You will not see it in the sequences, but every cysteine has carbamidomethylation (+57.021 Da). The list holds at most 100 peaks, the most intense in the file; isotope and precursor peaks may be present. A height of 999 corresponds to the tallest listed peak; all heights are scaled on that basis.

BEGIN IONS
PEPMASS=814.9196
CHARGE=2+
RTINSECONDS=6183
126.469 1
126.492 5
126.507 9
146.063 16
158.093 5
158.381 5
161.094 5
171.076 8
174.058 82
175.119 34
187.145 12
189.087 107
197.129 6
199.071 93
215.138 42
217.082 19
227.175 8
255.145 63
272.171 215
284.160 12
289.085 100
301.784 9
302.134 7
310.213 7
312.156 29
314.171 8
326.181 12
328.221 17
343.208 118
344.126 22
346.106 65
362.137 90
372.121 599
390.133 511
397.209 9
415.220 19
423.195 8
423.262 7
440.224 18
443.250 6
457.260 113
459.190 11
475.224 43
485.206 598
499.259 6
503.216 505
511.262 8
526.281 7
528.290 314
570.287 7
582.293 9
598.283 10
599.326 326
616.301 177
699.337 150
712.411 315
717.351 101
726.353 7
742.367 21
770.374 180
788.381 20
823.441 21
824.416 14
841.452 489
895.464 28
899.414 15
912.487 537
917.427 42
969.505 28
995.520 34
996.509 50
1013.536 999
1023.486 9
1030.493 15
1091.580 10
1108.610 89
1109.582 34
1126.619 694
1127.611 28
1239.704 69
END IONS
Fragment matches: 175.12 -> y1 +R; 272.17 -> y2 +P; 343.21 -> y3 +A; 528.29 -> y5 +AN; 599.33 -> y6 +A; 712.41 -> y7 +I; 841.45 -> y8 +E; 912.49 -> y9 +A; 1013.54 -> y10 +T; 1126.62 -> y11 +L; 1239.70 -> y12 +L; 174.06 -> b1 +[Acetyl]-M; 289.09 -> b2 +D; 390.13 -> b3 +T; 503.22 -> b4 +L; 616.30 -> b5 +L; 717.35 -> b6 +T; 788.38 -> b7 +A; 917.43 -> b8 +E; 158.09 -> y1-NH3; 255.15 -> y2-NH3; 326.18 -> y3-NH3; 440.22 -> y4-NH3; 511.26 -> y5-NH3; 582.29 -> y6-NH3; 823.44 -> y8-H2O; 895.46 -> y9-NH3; 995.52 -> y10-H2O; 996.51 -> y10-NH3; 1108.61 -> y11-H2O; 372.12 -> b3-H2O; 485.21 -> b4-H2O; 699.34 -> b6-H2O; 770.37 -> b7-H2O; 899.41 -> b8-H2O; 146.06 -> a1; 362.14 -> a3; 475.22 -> a4; 187.15 -> internal-TL-CO; 189.09 -> internal-DT-CO; 197.13 -> internal-TL-H2O; 199.07 -> internal-DT-H2O; 215.14 -> internal-TL; 217.08 -> internal-DT; 227.18 -> internal-LL; 302.13 -> internal-TAE; 310.21 -> internal-TLL-H2O; 314.17 -> internal-AEI; 328.22 -> internal-TLL; 415.22 -> internal-LTAE; 443.25 -> internal-DTLL
Likeliest peptide: [Acetyl]-MDTLLTAEIAANAPR
Est. probability: 99%
Other contenders: none
Chemical formula: C69H117N19O24S
Theoretical neutral mass: 1627.8240 Da
Share of listed intensity explained: 94%
Backbone bonds with an ion: 13 of 14
Protein's organism: Sordaria macrospora

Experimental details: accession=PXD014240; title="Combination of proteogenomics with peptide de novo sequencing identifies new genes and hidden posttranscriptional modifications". In terms of species, the sample is from Sordaria macrospora. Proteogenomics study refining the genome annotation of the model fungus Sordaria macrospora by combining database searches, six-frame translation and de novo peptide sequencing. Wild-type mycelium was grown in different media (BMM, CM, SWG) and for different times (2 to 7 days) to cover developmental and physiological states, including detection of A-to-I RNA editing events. Recorded for this sample: strain: R19027 (wild type); genotype: wild type; genome: PRJNA391581; material: mycelium; time: 7 days; medium: BMM liquid medium; method: trypsin digestion, pH 8. Digest: trypsin.